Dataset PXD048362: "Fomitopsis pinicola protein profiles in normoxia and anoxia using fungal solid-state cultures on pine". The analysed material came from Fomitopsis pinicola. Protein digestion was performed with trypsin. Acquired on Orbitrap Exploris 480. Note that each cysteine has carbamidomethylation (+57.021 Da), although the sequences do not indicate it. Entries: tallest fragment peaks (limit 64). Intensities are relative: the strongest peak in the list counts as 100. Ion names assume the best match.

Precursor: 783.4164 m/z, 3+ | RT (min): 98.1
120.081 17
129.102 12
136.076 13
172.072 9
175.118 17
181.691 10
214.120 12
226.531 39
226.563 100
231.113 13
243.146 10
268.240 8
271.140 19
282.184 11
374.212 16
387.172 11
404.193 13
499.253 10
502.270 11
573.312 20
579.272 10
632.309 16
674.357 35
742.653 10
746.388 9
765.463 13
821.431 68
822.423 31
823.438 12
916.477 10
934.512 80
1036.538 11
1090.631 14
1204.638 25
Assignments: 175.118: y1, 374.212: y4, 502.270: y5, 573.312: y6, 674.357: y7, 821.431: y8, 934.512: y9, 1204.638: y12, 404.193: b3, 632.309: b5, 387.172: b3-NH3, 172.072: int NG, 214.120: int VN, 271.140: int VNG, 120.081: immonium F
Sequence: QFQEVLSVNVNGVLFTAQAAGR
Confidence: probable, 90%
PTMs: none; Formula: C104H166N30O32; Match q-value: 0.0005; Measured neutral mass: 2347.227 Da; Order taken from the database: Q1-Q3, E4-V5, L6-V10, N11-V13, A19-G21